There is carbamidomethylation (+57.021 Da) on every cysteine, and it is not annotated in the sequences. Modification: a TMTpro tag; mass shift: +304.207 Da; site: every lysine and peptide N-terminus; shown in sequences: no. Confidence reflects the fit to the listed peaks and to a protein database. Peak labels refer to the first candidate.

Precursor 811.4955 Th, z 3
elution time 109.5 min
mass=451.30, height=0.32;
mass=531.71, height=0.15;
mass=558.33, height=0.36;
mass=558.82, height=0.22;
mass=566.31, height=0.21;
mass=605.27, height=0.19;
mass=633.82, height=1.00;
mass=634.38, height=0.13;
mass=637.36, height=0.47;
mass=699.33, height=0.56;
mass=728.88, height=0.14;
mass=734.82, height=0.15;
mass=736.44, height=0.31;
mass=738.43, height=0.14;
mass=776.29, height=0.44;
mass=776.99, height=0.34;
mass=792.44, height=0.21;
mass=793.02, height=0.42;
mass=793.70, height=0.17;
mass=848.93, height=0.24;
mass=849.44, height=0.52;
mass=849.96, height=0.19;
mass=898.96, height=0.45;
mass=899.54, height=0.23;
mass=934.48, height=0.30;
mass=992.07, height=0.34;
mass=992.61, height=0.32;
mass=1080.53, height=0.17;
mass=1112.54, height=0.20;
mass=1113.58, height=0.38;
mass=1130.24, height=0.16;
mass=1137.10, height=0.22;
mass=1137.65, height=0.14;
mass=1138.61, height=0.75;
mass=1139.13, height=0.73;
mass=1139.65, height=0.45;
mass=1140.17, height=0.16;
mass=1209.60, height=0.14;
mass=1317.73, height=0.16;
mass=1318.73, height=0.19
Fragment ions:
m/z 451.30: y1
m/z 558.33: b7++
m/z 566.31: y2
m/z 637.36: y3
m/z 728.88: b11++
m/z 736.44: y4
m/z 792.44: b12++
m/z 848.93: b13++
m/z 849.44: y5
m/z 898.96: b14++
m/z 934.48: b15++
m/z 992.07: b16++
m/z 1317.73: y10
Candidate: VVLDRLDGVIAQIVADK, probability 90%
Theoretical neutral mass: 2431.4659 Da | Mass error: -0.5 ppm | Explained intensity: 32% | Cleavages seen: 7 of 16 | Source protein: Polymerase nucleotidyl transferase domain-containing protein (KY5_4163, A0A291QBU9) | Position in protein: 96-112 | Stretches of unproven order: V1-D7, G8-A11

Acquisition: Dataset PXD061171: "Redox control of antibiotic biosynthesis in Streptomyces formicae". Sample source (organism): Streptomyces formicae. Experimental condition: material: whole-cell biomass; medium: SFM agar; time: 5 days growth. Enzyme: trypsin. The mass spectrometer used was Orbitrap Eclipse, with CID as the fragmentation method. The fragment scans are low resolution (about ±0.5 m/z).